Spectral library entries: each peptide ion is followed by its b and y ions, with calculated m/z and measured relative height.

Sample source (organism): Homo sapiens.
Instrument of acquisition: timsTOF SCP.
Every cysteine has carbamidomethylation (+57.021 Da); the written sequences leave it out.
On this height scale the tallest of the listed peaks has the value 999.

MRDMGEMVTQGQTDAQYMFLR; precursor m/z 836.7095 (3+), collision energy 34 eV
288.203 571 y2
426.164 608 b7++
429.221 811 y6++
435.271 736 y3
475.698 398 b8++
526.222 751 b9++
534.216 360 b4
566.312 451 y4
590.251 503 b10++
636.806 961 y10++
665.316 999 y11++
682.791 856 b12++
720.280 443 b6
729.375 466 y5
733.315 548 b13++
779.870 338 y13++
790.829 668 b14++
829.404 466 y14++
851.321 518 b7
857.434 849 y6
928.471 541 y7
950.389 676 b8
1043.498 796 y8
1051.437 75 b9
1110.963 901 b19++
1144.546 481 y9
1167.505 390 b20++
1329.626 556 y11
1364.576 556 b12

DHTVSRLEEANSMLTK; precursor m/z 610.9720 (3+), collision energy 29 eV
248.160 613 y2
253.093 494 b2
354.141 351 b3
361.245 416 y3
469.738 672 b8++
534.259 803 b9++
540.241 678 b5
569.778 999 b10++
626.799 440 b11++
670.315 553 b12++
689.853 767 y12++
739.388 785 y13++
789.911 815 y14++
809.426 767 b7
893.440 470 y8
1138.549 291 b10

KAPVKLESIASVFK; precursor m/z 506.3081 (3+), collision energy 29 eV
396.261 616 b4
480.282 266 y4
551.319 461 y5
561.332 982 y10++
610.866 472 y11++
637.440 61 b6
659.392 999 y12++
664.403 344 y6
694.911 350 y13++
751.435 377 y7
766.482 500 b7
853.514 166 b8
880.477 511 y8
993.562 572 y9
1121.656 472 y10

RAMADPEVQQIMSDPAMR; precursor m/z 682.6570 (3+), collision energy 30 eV
377.197 593 y3
386.176 516 b7++
430.223 335 b4
435.711 719 b8++
460.720 302 y8++
474.249 724 y4
499.740 626 b9++
524.749 724 y9++
545.250 516 b5
563.769 741 b10++
588.779 439 y10++
589.276 121 y5
620.311 999 b11++
638.313 472 y11++
642.303 445 b6
676.308 478 y6
685.831 577 b12++
702.834 779 y12++
771.345 307 b7
807.349 511 y7
808.874 428 y14++
844.393 390 y15++
870.414 401 b8
920.433 494 y8
998.472 126 b9
1048.491 269 y9
1126.531 346 b10

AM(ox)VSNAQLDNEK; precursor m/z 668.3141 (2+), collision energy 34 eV
219.080 486 b2
318.148 340 b3
390.198 530 y3
405.180 524 b4
505.225 413 y4
519.223 290 b5
590.260 413 b6
618.309 988 y5
718.319 435 b7
746.368 452 y6
817.405 206 y7
831.403 212 b8
931.448 206 y8
946.430 530 b9
1018.480 999 y9
1117.548 452 y10

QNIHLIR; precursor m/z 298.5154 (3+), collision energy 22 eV
269.677 250 y4++
288.203 507 y2
326.219 316 y5++
356.193 210 b3
383.240 395 y6++
401.287 999 y3
538.346 558 y4
651.430 150 y5

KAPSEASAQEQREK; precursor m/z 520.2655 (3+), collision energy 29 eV
200.139 123 b2
276.155 174 y2
280.661 199 y4++
336.172 52 b7++
345.182 168 y5++
371.690 280 b8++
384.224 90 b4
409.212 245 y6++
432.257 257 y3
435.719 154 b9++
444.730 233 y7++
488.246 153 y8++
513.267 228 b5
523.765 100 y9++
560.315 651 y4
584.304 245 b6
588.286 363 y10++
631.802 417 y11++
642.321 71 b12++
671.336 287 b7
680.329 999 y12++
689.358 360 y5
706.842 150 b13++
715.847 294 y13++
742.373 219 b8
817.416 174 y6
870.432 79 b9
888.453 143 y7
975.485 206 y8
1046.522 165 y9
1175.565 66 y10
1262.597 88 y11

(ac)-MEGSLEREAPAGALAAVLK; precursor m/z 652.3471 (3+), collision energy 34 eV
303.101 637 b2
359.265 696 y3
360.122 555 b3
430.302 992 y4
455.790 992 y10++
487.716 592 b8++
501.340 637 y5
523.235 940 b9++
607.280 481 b11++
614.424 607 y6
633.880 555 y13++
685.461 777 y7
727.851 932 b14++
742.482 422 y8
754.943 836 y15++
798.459 843 y16++
813.519 437 y9
826.970 770 y17++
845.382 363 b7
891.491 999 y18++
910.572 326 y10
981.609 629 y11
1045.462 363 b9